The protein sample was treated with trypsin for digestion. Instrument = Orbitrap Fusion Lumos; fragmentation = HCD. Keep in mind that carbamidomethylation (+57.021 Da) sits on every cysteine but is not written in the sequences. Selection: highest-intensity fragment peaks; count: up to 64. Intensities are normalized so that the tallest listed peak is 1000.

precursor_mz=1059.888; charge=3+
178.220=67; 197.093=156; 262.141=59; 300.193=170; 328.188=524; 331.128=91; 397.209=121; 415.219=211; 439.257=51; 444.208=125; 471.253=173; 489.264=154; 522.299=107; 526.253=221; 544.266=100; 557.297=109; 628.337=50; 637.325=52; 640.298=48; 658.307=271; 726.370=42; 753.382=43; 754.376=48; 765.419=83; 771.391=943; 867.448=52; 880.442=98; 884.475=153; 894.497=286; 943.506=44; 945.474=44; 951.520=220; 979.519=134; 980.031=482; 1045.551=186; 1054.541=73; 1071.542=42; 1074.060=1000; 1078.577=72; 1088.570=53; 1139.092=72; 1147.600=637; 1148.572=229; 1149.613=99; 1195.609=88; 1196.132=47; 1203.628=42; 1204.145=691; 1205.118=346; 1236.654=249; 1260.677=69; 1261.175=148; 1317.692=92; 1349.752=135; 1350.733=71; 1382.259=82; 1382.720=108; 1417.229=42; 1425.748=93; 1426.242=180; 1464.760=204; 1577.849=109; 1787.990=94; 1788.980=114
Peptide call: [Acetyl]-TAISENILFGMGNPLLDISAVVDKDFLDK [very strong, 99%]
Calculated monoisotopic mass: 3176.6315 Da | Matched intensity: 85% | Bond coverage: 23 of 28 | Neutral mass: 3176.642 Da
Fragment matches: y2 at 262.141, y4 at 522.299, y5 at 637.325, y6 at 765.419, y7 at 880.442, y8 at 979.519, y9 at 1078.577, y10 at 1149.613, y11 at 1236.654, y12 at 1349.752, y13 at 1464.760, y14 at 1577.849, y16 at 1787.990, y16²⁺ at 894.497, y17²⁺ at 951.520, y18²⁺ at 980.031, y19²⁺ at 1045.551, y20²⁺ at 1074.060, y21²⁺ at 1147.600, y22²⁺ at 1204.145, y23²⁺ at 1260.677, y24²⁺ at 1317.692, y26²⁺ at 1425.748, b3 at 328.188, b4 at 415.219, b5 at 544.266, b6 at 658.307, b7 at 771.391, b8 at 884.475, b10 at 1088.570, y21-NH3²⁺ at 1139.092, y22-NH3²⁺ at 1195.609, y26-NH3²⁺ at 1417.229, b2-H2O at 197.093, b4-H2O at 397.209, b5-H2O at 526.253, b6-H2O at 640.298, b7-H2O at 753.382, b7-NH3 at 754.376, b8-NH3 at 867.448, b10-NH3 at 1071.542, a3 at 300.193, SEN internal at 331.128, PLLD internal at 439.257, ISEN internal at 444.208, y23²⁺+i at 1261.175, y26²⁺+i at 1426.242, y16+i at 1788.980